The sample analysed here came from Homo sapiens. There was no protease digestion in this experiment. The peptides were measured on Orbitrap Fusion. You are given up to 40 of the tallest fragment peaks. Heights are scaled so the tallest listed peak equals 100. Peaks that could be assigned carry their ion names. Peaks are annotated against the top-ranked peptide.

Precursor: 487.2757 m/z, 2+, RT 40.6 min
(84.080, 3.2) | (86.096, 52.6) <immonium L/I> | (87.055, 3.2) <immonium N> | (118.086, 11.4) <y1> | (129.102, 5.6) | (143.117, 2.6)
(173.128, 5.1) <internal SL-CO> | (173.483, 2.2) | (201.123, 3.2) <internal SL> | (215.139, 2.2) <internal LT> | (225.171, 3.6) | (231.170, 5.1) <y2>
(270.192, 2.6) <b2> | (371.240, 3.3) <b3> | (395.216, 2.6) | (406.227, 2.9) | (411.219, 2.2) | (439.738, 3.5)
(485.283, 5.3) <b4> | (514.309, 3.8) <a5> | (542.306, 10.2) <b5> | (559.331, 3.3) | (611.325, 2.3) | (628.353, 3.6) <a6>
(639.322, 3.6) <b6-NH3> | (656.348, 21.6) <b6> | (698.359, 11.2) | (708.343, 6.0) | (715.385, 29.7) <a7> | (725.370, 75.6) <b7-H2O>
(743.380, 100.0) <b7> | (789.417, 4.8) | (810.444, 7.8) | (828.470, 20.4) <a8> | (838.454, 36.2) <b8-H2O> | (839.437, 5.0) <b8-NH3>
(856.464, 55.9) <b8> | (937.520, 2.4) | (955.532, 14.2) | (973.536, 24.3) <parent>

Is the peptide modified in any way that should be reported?
No, there is none to report.

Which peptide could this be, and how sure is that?
RLTNGNSLV (99%)

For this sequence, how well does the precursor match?
The error is +1.6 ppm, given a calculated m/z of 487.2749.